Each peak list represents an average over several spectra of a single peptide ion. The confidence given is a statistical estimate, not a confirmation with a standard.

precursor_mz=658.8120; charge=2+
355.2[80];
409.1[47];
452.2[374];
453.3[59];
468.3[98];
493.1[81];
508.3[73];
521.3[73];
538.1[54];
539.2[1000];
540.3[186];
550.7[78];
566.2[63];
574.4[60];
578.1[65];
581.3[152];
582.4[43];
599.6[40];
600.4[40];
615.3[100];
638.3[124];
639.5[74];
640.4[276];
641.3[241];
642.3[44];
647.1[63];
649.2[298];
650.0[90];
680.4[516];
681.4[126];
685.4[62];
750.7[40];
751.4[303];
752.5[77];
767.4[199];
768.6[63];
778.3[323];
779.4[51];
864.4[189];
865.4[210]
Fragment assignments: 539.2 y5, 680.4 b7-98, 452.2 y4, 778.3 b7, 751.4 y7, 865.4 b8, 767.4 b8-98, 864.4 y8, 540.3 y5 isotope, 581.3 b6-98, 681.4 b7-98 isotope, 638.3 y6, 468.3 b5-98, 355.2 b4-98, 752.5 y7 isotope, 521.3 y5-18, 566.2 b5, 779.4 b7 isotope, 582.4 b6-98 isotope
Suggested sequence: GDS(+79.97)IILVSSAM(+15.99)K (90%)
Mods: phosphorylation on S3 and oxidation on M11 | Monoisotopic mass: 1315.6095 Da | Explained intensity: 68%

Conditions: This sample is of Plasmodium falciparum origin. Fragmentation method: CID. Fragment tolerance: 0.5 m/z.